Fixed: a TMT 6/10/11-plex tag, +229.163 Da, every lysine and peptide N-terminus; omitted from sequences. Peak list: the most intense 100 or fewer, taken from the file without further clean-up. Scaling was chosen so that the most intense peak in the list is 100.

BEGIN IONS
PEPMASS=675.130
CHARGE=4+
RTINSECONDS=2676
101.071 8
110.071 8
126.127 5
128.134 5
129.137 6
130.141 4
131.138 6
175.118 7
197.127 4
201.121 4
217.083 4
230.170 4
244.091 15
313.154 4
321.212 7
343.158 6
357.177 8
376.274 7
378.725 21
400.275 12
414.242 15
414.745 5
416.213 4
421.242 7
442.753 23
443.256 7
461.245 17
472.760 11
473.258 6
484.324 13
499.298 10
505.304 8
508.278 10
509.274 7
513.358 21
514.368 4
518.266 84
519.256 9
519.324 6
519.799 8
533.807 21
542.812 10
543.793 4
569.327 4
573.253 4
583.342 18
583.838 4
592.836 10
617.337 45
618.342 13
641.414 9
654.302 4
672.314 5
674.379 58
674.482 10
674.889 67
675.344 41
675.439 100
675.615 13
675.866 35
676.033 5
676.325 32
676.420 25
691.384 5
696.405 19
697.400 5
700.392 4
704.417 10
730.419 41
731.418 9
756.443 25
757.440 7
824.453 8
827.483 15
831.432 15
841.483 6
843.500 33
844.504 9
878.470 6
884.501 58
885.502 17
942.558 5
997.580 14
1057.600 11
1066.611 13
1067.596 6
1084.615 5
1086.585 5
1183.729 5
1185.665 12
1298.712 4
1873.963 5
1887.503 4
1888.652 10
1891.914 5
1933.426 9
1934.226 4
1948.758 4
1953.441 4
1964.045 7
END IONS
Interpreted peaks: 175.118 y1+ +R, 461.245 y4+ +GQT, 518.266 y5+ +G, 617.337 y6+ +V, 730.419 y7+ +L, 843.500 y8+ +I, 942.558 y9+ +V, 1057.600 y10+ +D, 1185.665 y11+ +Q, 400.275 b2+ +VA, 513.358 b3+ +L, 641.414 b4+ +Q, 756.443 b5+ +D, 827.483 b6+ +A, 884.501 b7+ +G, 997.580 b8+ +L, 1084.615 b9+ +S, 1066.611 b9-H2O+, 1067.596 b9-NH3+, 201.121 int. LS, 217.083 int. SE, 244.091 int. QD, 343.158 int. QDV, 357.177 int. LQD, 101.071 imm Q, 230.170 tag ion, 126.127 reporter ion, 128.134 reporter ion, 129.137 reporter ion, 130.141 reporter ion, 131.138 reporter ion, 618.342 y6+ 13C, 731.418 y7+ 13C, 757.440 b5+ 13C, 844.504 y8+ 13C, 885.502 b7+ 13C
Sequences that fit:
  VALQDAGLSVSEIQDVILVGGQTR (probable, 90%)
Formula: C114[13C]4H202N31[15N]O39 | Explained intensity: 41% | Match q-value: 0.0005 | Order not fixed by the main ion series: V1-A2, V10-I13, G21-T23

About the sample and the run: The proteins had been digested by trypsin. Dissociation method: HCD.